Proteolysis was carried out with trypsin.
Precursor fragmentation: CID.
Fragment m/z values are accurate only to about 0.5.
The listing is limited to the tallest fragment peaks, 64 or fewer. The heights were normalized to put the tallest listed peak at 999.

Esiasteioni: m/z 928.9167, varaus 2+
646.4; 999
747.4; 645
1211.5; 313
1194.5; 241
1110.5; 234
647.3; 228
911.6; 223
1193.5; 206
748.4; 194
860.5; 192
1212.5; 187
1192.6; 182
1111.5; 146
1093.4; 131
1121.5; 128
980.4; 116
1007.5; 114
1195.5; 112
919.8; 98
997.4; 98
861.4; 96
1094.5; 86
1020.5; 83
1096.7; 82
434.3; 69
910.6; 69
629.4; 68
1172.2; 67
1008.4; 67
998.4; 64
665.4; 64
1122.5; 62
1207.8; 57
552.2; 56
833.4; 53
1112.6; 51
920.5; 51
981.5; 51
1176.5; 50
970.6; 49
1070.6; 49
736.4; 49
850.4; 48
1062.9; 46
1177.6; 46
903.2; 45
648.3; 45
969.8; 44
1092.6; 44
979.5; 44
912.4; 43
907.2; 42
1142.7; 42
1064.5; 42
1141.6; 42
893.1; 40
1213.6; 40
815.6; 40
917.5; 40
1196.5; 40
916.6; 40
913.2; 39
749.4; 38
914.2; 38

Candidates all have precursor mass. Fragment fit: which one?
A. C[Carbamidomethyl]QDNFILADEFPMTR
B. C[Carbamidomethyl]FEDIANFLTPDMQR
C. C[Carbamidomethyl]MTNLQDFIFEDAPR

Answer: B
In terms of matched b and y ions, the counts are 2 for A, 14 for B and 1 for C.

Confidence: 99%
What each peak is:
434.3 y3
552.2 b4
646.4 y5
665.4 b5
736.4 b6
747.4 y6
748.4 y6 13C
833.4 b7-NH3
850.4 b7
860.5 y7
861.4 y7 13C
919.8 p-H2O^2
979.5 b8-H2O
980.4 b8-NH3
981.5 b8-NH3 13C
997.4 b8
998.4 b8 13C
1007.5 y8
1008.4 y8 13C
1093.4 b9-NH3
1094.5 b9-NH3 13C
1110.5 b9
1111.5 b9 13C
1121.5 y9
1122.5 y9 13C
1192.6 y10
1193.5 b10-H2O
1194.5 b10-NH3
1195.5 b10-NH3 13C
1211.5 b10
1212.5 b10 13C